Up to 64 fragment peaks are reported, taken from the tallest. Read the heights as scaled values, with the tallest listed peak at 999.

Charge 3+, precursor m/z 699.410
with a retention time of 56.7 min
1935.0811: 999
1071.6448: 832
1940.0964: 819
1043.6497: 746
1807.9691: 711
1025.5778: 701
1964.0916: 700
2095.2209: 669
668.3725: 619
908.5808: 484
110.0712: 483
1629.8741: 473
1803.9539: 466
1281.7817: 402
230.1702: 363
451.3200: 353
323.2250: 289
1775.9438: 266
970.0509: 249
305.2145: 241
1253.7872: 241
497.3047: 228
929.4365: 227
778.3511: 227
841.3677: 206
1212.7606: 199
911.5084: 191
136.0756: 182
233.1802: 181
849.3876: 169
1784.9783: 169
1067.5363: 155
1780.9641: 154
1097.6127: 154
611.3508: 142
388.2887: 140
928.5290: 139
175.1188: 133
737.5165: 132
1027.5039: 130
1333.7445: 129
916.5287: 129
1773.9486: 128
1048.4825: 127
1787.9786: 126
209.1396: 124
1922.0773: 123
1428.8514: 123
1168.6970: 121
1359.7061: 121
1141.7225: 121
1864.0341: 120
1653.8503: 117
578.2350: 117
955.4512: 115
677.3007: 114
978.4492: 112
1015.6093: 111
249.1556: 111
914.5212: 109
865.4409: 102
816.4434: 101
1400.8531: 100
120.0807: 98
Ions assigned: 451.3200 = y(1)+ +K[TMTpro], 611.3508 = y(2)+ +C[Carbamidomethyl], 668.3725 = y(3)+ +G, 928.5290 = y(5)+ +LF, 1025.5778 = y(6)+ +P, 1359.7061 = y(9)+ +GNY, 737.5165 = b(1)+ +[TMTpro]-K[TMTpro], 908.5808 = b(3)+ +GN, 1071.6448 = b(4)+ +Y, 1168.6970 = b(5)+ +P, 1281.7817 = b(6)+ +L, 1428.8514 = b(7)+ +F, 1043.6497 = a(4)+, 1253.7872 = a(6)+, 1400.8531 = a(7)+, 120.0807 = Imm-F, 136.0756 = Imm-Y, 305.2145 = whole tag
Rank 1: [TMTpro]-K[TMTpro]GNYPLFGC[Carbamidomethyl]K[TMTpro], 99%
Cleavages seen: 8 of 9 | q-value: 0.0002 | Source protein: mRNA cap guanine-N(7) methyltransferase (Rnmt, Q5U2U7) | Measured neutral mass: 2095.208 Da

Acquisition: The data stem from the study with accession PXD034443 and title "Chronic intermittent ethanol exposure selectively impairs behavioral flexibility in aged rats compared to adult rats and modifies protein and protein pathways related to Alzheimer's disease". Sample origin: Rattus norvegicus. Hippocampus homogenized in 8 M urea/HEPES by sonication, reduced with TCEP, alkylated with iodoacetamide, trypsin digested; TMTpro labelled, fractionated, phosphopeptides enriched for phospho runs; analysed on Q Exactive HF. The sample: material: hippocampus; time: young adult (8 weeks old at start); tmt mix: ethanol gavage and water gavage rats; fraction: 24. Protein cleavage by trypsin. The instrument in this experiment was Q Exactive HF.